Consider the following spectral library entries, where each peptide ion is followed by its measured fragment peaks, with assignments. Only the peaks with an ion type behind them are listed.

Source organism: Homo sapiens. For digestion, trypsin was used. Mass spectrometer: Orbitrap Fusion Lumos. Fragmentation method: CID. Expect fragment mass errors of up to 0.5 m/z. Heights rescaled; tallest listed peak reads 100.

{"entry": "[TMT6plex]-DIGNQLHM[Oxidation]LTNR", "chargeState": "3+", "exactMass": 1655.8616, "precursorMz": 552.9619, "productMz": [394.47, 503.42, 504.42, 515.27, 650.37, 757.48, 787.44, 870.57], "intensity": [7, 6, 100, 4, 6, 7, 7, 6], "annotation": ["y6^2", "y4", "b7^2", "b3", "y5", "b5", "y6", "b6"]}
Confidence: 0.99

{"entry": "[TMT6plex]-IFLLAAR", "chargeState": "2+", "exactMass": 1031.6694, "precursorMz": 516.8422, "productMz": [175.21, 229.26, 246.26, 300.25, 315.38, 317.30, 343.34, 413.40, 430.36, 462.40, 490.45, 507.95, 543.48, 575.50, 603.59, 688.60, 690.62, 716.62, 759.68, 787.66, 830.69, 858.72], "intensity": [24, 12, 2, 9, 23, 4, 35, 3, 11, 2, 20, 28, 18, 4, 50, 5, 100, 70, 2, 84, 3, 54], "annotation": ["y1", "y2-NH3", "y2", "y3-NH3", "a1", "y3", "b1", "y4-NH3", "y4", "a2", "b2", "p-H2O^2", "y5", "a3", "b3", "a4", "y6", "b4", "a5", "b5", "a6", "b6"]}
Confidence: 0.99